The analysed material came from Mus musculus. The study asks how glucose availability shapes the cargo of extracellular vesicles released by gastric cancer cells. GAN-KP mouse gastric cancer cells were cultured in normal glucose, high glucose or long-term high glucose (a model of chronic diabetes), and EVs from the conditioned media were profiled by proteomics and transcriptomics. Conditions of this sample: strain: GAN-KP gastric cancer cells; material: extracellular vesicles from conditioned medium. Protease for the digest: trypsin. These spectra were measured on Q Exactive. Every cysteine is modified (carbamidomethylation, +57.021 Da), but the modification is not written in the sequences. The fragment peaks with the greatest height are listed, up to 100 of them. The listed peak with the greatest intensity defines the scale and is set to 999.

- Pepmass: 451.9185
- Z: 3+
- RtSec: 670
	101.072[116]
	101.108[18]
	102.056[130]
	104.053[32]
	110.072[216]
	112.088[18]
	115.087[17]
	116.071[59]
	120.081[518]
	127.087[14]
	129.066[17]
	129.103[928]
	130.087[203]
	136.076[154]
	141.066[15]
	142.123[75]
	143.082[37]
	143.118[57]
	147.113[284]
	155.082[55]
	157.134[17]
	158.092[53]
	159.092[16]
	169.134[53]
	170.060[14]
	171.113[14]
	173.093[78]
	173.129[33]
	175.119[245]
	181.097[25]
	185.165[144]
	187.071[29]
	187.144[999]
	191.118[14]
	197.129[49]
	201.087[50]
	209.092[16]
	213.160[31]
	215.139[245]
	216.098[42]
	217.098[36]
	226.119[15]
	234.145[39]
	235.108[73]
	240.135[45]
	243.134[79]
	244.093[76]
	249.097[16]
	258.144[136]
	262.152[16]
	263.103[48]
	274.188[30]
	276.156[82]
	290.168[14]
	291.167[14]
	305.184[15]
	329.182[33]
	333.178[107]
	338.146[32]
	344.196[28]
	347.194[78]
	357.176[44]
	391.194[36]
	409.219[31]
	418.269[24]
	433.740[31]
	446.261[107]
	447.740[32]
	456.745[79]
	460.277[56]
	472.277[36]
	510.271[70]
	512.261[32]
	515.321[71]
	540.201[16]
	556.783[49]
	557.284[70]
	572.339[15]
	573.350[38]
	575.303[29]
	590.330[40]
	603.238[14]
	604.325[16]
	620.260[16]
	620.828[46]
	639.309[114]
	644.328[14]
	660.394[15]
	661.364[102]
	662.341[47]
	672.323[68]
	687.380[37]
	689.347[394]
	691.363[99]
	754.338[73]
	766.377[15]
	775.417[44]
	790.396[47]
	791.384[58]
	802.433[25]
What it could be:
1) LKAEHDSILAEK (prob. 99%)
Molecular formula: C59H100N16O20
Matched intensity: 30%
Backbone bonds with an ion: 10 of 11
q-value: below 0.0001
From protein: Threonine--tRNA ligase 1, cytoplasmic (Tars1, Q9D0R2)
Residues: 63-74
Neutral mass: 1352.734 Da
Marked peaks:
Imm-K 101.108
Imm-E 102.056
Imm-H 110.072
y_1-H2O 129.103
y_1-NH3 130.087
y_1 147.113
y_2-H2O 258.144
y_2 276.156
b_5++ 290.168
y_3-H2O 329.182
y_3 347.194
b_7++ 391.194
b_8++ 447.740
y_8++ 456.745
y_4 460.277
y_9-H2O++ 512.261
y_10++ 556.783
b_11++ 604.325
y_11++ 620.828
y_6 660.394
y_7 775.417